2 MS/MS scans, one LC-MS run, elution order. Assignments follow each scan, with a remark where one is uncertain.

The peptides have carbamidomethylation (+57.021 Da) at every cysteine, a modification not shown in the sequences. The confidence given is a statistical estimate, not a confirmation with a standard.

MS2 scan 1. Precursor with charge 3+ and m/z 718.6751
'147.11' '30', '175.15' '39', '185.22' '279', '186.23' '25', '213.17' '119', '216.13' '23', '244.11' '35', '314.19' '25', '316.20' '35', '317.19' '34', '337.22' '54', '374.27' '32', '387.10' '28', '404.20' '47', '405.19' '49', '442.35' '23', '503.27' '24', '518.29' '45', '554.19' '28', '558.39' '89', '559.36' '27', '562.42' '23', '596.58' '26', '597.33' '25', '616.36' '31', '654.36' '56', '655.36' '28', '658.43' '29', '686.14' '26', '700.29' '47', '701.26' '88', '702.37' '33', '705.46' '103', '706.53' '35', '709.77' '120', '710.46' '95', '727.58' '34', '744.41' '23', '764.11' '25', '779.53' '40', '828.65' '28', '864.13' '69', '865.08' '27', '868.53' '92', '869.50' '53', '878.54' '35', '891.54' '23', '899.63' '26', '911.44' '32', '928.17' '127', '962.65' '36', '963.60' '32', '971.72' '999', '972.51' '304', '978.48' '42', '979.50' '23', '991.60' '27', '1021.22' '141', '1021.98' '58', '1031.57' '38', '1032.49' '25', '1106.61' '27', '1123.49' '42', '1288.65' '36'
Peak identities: -
Best hit: unidentified

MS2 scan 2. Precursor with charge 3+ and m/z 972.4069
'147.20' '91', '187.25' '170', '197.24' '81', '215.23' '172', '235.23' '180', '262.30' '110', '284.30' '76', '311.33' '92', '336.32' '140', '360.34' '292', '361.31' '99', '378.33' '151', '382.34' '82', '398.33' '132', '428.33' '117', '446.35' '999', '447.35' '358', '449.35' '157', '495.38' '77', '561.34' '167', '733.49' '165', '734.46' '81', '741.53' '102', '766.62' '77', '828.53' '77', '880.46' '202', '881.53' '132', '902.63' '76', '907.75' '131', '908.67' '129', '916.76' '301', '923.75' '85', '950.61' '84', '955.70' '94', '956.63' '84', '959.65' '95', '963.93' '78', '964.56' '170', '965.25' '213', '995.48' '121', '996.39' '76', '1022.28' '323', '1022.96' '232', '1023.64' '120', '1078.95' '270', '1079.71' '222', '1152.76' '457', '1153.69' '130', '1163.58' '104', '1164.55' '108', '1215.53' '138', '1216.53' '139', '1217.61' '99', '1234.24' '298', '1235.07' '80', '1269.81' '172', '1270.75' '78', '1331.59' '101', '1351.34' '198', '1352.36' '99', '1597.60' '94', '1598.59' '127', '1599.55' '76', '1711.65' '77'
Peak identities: -
Best hit: no reliable match

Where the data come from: Sample details: material: plasma extracellular vesicles. Digestion protease: trypsin. The mass spectrometer used was Orbitrap Fusion Lumos, with HCD as the fragmentation method. Low-resolution MS/MS; allow 0.5 m/z on fragment masses.